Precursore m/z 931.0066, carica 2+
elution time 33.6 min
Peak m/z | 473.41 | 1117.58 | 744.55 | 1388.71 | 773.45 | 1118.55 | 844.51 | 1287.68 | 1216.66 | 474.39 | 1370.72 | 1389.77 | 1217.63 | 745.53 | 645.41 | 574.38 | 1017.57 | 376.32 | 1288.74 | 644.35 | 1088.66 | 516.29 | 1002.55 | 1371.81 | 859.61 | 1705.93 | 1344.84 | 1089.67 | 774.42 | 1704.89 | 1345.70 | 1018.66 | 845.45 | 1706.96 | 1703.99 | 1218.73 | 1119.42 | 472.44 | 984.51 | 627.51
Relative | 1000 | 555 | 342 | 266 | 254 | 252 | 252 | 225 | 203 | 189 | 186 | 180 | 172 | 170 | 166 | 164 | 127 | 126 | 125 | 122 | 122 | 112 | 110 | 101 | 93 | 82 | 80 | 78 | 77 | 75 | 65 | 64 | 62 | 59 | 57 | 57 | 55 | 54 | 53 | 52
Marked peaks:
- 376.32: y1
- 473.41: y2
- 574.38: y3
- 645.41: y4
- 744.55: y5
- 859.61: y6
- 1017.57: y8
- 1088.66: y9
- 516.29: b3
- 644.35: b4
- 773.45: b5
- 844.51: b6
- 1002.55: b8
- 1117.58: b9
- 1216.66: b10
- 1287.68: b11
- 1388.71: b12
- 984.51: b8-H2O
- 1370.72: b12-H2O
- 474.39: y2 13C
- 745.53: y5 13C
- 774.42: b5 13C
- 845.45: b6 13C
- 1018.66: y8 13C
- 1118.55: b9 13C
- 1288.74: b11 13C
- 1371.81: b12-H2O 13C
- 1389.77: b12 13C
Peptide: [TMT6plex]-SAQQEASADVATPK[TMT6plex]
Reliability: 99%
Other contenders: none found
Chemical formula: C73[13C]8H135N19[15N]2O28; Calculated mass: 1859.9995 Da; Bond coverage: 10 of 13; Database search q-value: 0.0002; Protein match: Protein ELYS (AHCTF1, Q8WYP5); Organism: Homo sapiens; Precursor neutral mass: 1859.999 Da; Residues the ladder does not order: S1-Q3, S7-A8

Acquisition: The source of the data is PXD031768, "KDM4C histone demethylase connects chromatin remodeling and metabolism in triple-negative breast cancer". The sample was prepared from Homo sapiens. Recorded for this sample: extract: KDM4C chromatin immunoprecipitation (RIME). Proteolysis was carried out with trypsin. Fragmentation: CID; instrument: LTQ Orbitrap Velos. Fragment tolerance: 0.5 m/z.